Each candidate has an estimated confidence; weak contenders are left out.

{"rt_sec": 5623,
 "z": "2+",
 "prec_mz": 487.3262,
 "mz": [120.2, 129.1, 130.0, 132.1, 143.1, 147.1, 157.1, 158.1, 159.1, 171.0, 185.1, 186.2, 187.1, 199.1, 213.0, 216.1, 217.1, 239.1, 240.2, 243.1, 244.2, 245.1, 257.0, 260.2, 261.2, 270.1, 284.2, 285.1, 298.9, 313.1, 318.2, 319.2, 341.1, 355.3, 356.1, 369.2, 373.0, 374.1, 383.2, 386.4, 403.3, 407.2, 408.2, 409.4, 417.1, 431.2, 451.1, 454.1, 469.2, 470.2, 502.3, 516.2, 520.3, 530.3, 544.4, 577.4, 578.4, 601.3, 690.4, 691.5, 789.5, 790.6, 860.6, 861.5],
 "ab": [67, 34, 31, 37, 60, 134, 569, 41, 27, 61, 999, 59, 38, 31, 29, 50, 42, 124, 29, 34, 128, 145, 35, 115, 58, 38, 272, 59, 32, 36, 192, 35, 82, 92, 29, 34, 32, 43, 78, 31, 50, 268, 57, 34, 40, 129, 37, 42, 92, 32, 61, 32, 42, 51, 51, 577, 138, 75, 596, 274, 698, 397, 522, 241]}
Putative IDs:
- IAVIGIFLK [60%]
- LAVLGIFLK [40%]
Observed mass: 972.638 Da
Annotated peaks for the leading candidate: [(120.2, "immonium F"), (129.1, "y(1)-H2O"), (147.1, "y(1)"), (157.1, "a(2)"), (185.1, "b(2)"), (243.1, "y(2)-NH3"), (260.2, "y(2)"), (284.2, "b(3)"), (369.2, "a(4)"), (407.2, "y(3)"), (408.2, "y(3)+i"), (502.3, "y(4)-H2O"), (520.3, "y(4)"), (577.4, "y(5)"), (578.4, "y(5)+i"), (690.4, "y(6)"), (691.5, "y(6)+i"), (789.5, "y(7)"), (790.6, "y(7)+i"), (860.6, "y(8)"), (861.5, "y(8)+i")]

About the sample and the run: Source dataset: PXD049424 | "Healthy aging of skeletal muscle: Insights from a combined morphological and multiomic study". The biological source of the sample is Homo sapiens. Experimental condition: material: skeletal muscle biopsy; clinical group: healthy (no neuromuscular disorder); extract: whole tissue protein lysate, tryptic digest. Digestion was done with trypsin. Spectra were acquired by HCD fragmentation; the instrument was Orbitrap Fusion Lumos. Fragment m/z values are accurate only to about 0.5.